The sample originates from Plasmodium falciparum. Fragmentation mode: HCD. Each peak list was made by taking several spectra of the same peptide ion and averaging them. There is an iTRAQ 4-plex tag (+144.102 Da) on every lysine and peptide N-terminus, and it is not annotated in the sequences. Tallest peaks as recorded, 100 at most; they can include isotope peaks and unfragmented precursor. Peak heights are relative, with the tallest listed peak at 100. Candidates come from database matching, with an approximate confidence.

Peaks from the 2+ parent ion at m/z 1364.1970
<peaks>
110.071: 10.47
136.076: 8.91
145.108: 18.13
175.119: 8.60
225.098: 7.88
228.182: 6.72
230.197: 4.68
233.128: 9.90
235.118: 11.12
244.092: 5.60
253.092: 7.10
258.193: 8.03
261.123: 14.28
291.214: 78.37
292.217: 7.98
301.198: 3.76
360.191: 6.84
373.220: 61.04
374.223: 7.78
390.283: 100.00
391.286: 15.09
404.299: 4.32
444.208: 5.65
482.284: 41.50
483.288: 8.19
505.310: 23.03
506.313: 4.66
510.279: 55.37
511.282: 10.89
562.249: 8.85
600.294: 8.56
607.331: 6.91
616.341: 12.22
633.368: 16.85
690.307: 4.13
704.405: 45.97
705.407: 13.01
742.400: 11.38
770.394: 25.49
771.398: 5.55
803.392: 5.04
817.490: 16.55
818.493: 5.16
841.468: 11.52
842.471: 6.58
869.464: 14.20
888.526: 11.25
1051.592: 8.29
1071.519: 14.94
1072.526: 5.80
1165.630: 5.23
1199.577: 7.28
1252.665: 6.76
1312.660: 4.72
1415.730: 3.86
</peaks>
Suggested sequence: IDHPYVSDQLYSNYAIAQDVK, very strong, 99%
Molecular formula: C118[13C]6H187N29[15N]2O38; Calculated monoisotopic mass: 2726.3795 Da; Explained intensity: 96%
Identified fragments: imm H (110.071), imm Y (136.076), tag ion (145.108), int DH-CO (225.098), a1+ (230.197), int PY-CO (233.128), int HP (235.118), int DQ (244.092), int DH (253.092), b1+ (258.193), int PY (261.123), y1+ (291.214), y1+ 13C (292.217), int PYV (360.191), b2+ (373.220), b2+ 13C (374.223), y2+ (390.283), y2+ 13C (391.286), int SDQL (444.208), a3+ (482.284), a3+ 13C (483.288), y3+ (505.310), y3+ 13C (506.313), b3+ (510.279), b3+ 13C (511.282), int PYVSD (562.249), b4+ (607.331), y4-NH3+ (616.341), y4+ (633.368), int PYVSDQ (690.307), y5+ (704.405), y5+ 13C (705.407), a5+ (742.400), b5+ (770.394), b5+ 13C (771.398), y6+ (817.490), y6+ 13C (818.493), a6+ (841.468), a6+ 13C (842.471), b6+ (869.464), y7+ (888.526), y8+ (1051.592), b8+ (1071.519), b8+ 13C (1072.526), y9+ (1165.630), b9+ (1199.577), y10+ (1252.665), b10+ (1312.660), y11+ (1415.730)